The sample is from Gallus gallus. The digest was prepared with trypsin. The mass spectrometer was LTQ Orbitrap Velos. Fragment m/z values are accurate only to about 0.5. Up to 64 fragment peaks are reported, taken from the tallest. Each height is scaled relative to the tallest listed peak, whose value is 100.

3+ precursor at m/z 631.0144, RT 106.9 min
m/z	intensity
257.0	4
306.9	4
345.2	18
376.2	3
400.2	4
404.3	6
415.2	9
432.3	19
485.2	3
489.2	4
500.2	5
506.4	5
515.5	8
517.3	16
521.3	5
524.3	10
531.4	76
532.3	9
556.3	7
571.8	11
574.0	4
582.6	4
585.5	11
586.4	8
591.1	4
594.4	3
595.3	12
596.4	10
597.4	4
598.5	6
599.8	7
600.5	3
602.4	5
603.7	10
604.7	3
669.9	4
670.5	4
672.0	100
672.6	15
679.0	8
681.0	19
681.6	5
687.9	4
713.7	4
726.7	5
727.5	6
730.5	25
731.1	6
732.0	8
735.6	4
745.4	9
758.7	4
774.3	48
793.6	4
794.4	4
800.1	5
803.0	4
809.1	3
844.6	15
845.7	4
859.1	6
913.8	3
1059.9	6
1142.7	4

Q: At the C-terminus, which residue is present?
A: Arginine, R.

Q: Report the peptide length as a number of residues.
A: The peptide is 18 residues long.

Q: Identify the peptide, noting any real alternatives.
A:
  AGQFLLDVSQTTVVSGIR 99%

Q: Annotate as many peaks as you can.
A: 672.0 = b13-H2O++, 531.4 = y5, 774.3 = b15++, 730.5 = b14++, 432.3 = y4, 681.0 = b13++, 345.2 = y3, 517.3 = b5, 844.6 = b8, 571.8 = b11-H2O++, 524.3 = y10++, 532.3 = y5 isotope, 415.2 = y4-NH3, 745.4 = b7, 679.0 = y13-H2O++, 859.1 = b17++, 404.3 = b4, 727.5 = b7-H2O, 521.3 = b10-H2O++, 602.4 = a6, 845.7 = b8 isotope, 574.0 = y11++, 687.9 = y13++

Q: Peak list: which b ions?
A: b4, b5, b7, b8, b13, b14, b15 and b17.